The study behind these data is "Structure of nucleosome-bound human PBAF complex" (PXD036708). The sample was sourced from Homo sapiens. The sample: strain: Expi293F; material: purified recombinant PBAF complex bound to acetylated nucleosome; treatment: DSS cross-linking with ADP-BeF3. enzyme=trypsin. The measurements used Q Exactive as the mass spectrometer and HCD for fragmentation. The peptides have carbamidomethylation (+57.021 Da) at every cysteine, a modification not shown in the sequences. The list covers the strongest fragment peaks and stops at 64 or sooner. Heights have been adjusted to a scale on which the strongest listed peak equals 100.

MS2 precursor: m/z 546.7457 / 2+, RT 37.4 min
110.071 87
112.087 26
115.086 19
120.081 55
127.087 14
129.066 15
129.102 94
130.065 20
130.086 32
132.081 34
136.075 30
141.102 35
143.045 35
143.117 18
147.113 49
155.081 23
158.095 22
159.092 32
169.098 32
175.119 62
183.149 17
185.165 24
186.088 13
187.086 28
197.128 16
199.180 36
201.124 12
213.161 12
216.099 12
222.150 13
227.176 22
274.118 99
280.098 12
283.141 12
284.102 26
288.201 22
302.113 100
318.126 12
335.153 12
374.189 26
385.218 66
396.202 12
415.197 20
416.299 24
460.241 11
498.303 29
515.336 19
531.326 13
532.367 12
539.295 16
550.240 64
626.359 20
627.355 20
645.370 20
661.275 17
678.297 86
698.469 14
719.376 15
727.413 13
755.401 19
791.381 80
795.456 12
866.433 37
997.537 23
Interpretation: DWLQSQCR
ID confidence: 0.99
Molecular formula: C45H69N15O15S
Monoisotopic mass: 1091.4818 Da
Bond coverage: 5 of 7
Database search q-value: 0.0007
Specificity: one end was not made by the enzyme
Order not fixed by the main ion series: D1-W2, S5-Q6
Assignments: 112.087 [immonium R-NH3]; 158.095 [y1-NH3]; 159.092 [immonium W]; 175.119 [y1]; 274.118 [a2]; 284.102 [b2-H2O]; 302.113 [b2]; 318.126 [y2-NH3]; 335.153 [y2]; 415.197 [b3]; 550.240 [y4]; 661.275 [y5-NH3]; 678.297 [y5]; 791.381 [y6]